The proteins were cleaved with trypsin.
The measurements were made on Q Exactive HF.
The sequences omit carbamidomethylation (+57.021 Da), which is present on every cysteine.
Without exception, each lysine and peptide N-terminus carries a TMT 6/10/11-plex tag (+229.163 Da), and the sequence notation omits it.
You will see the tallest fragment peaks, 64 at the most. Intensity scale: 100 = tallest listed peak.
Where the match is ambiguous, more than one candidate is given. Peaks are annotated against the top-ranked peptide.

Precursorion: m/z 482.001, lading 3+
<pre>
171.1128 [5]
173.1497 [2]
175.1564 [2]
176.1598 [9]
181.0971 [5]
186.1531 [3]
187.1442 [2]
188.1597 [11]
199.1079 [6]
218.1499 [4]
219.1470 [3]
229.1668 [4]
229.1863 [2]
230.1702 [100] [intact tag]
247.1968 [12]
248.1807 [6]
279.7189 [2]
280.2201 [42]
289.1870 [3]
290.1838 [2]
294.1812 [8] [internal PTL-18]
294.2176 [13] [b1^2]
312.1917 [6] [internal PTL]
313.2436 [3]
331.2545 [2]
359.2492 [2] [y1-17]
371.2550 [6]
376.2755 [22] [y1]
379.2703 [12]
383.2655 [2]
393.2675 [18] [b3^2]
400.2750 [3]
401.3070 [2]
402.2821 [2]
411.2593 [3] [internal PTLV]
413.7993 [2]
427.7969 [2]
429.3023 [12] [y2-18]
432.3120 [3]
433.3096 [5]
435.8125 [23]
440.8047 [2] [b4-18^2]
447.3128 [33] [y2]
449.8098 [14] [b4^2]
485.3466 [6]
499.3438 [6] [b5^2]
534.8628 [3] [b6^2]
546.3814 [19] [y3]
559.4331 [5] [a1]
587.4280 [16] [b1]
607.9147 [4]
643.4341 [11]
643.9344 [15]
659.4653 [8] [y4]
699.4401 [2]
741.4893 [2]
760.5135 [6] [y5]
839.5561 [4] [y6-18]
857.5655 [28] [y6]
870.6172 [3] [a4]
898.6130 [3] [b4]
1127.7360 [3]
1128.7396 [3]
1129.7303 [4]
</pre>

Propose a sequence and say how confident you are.
KPTLVAK (confident)

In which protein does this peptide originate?
Elongation factor 1-delta (Eef1d, P57776), residues 189 to 195.

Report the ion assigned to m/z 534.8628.
m/z 534.8628 is due to b6^2, that is, the first 6 residues (KPTLVA), charge 2+.

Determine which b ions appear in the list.
b1, b3, b4, b5 and b6.

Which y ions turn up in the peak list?
y1, y2, y3, y4, y5 and y6.